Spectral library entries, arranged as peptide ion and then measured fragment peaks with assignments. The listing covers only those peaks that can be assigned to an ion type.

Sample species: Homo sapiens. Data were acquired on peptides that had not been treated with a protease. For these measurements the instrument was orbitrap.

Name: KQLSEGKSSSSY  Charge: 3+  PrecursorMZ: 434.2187
-----
101.07 3 "imm. Q"
101.11 3 "a1"
102.06 6 "imm. E"
120.08 2 "b2-18(2+)"
136.08 100 "imm. Y"
147.08 7 "int. SS-28"
157.06 6 "int. SS-18"
175.07 6 "int. SS"
182.08 75 "y1"
199.07 3 "int. SE-18"
201.12 1 "int. LS"
214.16 1 "int. QL-28"
217.08 2 "int. SE"
239.15 6 "b2-18"
240.13 10 "b2-17"
242.15 3 "int. QL"
251.10 1 "y2-18"
257.16 4 "b2"
269.11 8 "y2"
352.23 2 "b3-18"
353.22 3 "b3-17"
370.25 11 "b3"
420.73 1 "b8-18(2+)"
439.27 1 "b4-18"
457.28 3 "b4"
464.25 1 "b9-18(2+)"
586.32 4 "b5"
643.34 8 "b6"
771.43 2 "b7"
1300.63 35 "prec"
-----
Estimated confidence: confident

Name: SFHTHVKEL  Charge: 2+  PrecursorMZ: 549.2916
-----
84.04 15 "imm. E-18"
84.08 77 "imm. K-17"
86.10 88 "imm. L/I"
102.06 38 "imm. E"
110.07 77 "imm. H"
120.08 14 "imm. F"
132.10 21 "y1"
207.11 95 "a2"
243.13 100 "y2-18"
338.18 24 "int. THV"
354.16 32 "b3-18"
372.16 36 "b3"
389.24 38 "y3"
419.22 12 "b7(2+)"
423.23 17 "y7-18(2+)"
474.73 16 "b8-18(2+)"
475.24 44 "int. HTHV"
540.28 28 "prec-18(2+)"
610.27 31 "b5"
681.34 19 "a6"
691.33 16 "b6-18"
709.33 57 "b6"
726.41 36 "y6"
863.47 63 "y7"
966.47 57 "b8"
-----
Estimated confidence: confident